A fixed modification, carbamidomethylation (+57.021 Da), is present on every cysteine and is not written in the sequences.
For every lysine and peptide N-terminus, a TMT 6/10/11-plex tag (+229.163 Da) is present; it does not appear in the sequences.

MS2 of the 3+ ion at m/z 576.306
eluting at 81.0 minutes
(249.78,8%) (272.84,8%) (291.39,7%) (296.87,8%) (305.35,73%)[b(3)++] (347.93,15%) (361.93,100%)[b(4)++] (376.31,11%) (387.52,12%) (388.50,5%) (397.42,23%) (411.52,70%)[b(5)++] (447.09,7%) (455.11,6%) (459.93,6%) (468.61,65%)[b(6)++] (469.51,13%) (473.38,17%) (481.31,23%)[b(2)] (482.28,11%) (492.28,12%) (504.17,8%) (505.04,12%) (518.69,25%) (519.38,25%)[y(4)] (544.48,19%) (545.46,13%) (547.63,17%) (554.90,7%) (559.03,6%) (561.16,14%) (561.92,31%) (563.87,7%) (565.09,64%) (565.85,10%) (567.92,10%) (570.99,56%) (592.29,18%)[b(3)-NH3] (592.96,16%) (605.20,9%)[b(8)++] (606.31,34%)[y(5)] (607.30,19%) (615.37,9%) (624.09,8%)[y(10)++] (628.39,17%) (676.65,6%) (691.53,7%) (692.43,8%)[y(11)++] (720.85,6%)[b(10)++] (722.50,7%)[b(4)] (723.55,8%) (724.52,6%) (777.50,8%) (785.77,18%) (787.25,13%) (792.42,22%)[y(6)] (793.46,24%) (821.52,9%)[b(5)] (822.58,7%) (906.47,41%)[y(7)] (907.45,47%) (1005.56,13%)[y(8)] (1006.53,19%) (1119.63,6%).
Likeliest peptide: NHQLVNWSCALR (prob. 99%)
Explained intensity: 43%
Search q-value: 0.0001
Neutral mass: 1725.896 Da
Residues the ladder does not order: C9-A10, L11-R12

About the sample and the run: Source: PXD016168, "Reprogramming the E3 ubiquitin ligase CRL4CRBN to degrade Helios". This one is from Homo sapiens. The peptides come from proteins digested with trypsin. Spectra were recorded on Orbitrap Fusion Lumos using CID fragmentation. Fragments were measured at unit resolution, so match them within 0.5 m/z.